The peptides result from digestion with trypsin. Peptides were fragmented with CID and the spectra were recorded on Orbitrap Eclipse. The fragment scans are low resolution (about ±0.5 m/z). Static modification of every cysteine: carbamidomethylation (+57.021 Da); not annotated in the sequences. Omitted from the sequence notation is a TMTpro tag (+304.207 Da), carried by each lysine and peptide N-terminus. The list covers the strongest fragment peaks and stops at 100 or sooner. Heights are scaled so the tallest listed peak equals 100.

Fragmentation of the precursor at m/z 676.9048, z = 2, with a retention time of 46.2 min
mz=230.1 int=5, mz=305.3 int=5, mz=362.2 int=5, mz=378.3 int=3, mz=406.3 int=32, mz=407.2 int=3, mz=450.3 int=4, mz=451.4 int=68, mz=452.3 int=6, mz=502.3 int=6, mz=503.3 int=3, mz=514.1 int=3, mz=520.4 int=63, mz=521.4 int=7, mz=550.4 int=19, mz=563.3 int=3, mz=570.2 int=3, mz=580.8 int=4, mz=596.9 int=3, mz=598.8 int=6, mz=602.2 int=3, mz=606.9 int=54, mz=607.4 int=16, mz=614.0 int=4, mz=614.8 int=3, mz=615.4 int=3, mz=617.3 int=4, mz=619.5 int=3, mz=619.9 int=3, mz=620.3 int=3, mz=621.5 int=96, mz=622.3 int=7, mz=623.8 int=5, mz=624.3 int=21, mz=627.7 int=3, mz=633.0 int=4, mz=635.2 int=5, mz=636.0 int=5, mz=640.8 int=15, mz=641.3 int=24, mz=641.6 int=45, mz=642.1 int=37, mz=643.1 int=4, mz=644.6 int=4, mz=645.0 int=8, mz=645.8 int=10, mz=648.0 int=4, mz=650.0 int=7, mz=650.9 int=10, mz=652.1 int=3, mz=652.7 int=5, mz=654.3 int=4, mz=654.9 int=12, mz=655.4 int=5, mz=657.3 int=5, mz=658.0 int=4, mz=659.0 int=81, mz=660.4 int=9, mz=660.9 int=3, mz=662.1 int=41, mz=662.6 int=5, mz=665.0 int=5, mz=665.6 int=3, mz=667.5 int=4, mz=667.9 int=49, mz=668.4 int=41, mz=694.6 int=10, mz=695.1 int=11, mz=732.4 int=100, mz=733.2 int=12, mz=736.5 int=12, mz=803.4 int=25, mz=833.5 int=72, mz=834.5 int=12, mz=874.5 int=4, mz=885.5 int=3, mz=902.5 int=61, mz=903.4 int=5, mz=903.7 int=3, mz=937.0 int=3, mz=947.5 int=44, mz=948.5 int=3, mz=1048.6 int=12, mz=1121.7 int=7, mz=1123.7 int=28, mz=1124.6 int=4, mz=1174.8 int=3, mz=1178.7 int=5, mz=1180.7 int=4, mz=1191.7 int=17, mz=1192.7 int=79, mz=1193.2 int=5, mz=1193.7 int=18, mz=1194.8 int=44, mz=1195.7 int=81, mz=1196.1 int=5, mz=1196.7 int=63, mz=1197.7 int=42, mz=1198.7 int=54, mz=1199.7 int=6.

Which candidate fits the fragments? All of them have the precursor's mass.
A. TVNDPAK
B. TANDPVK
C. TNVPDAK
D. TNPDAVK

Best fit: D
In terms of matched b and y ions, the counts are 5 for A, 6 for B, 7 for C and 12 for D.

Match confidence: 99%
Fragment annotation:
378.3  a1
406.3  b1
407.2  b1 isotope
451.4  y1
452.3  y1 isotope
502.3  b2-H2O
520.4  b2
521.4  b2 isotope
550.4  y2
617.3  b3
621.5  y3
622.3  y3 isotope
667.9  precursor-H2O^2
732.4  b4
736.5  y4
803.4  b5
833.5  y5
834.5  y5 isotope
885.5  b6-NH3
902.5  b6
903.4  b6 isotope
947.5  y6
948.5  y6 isotope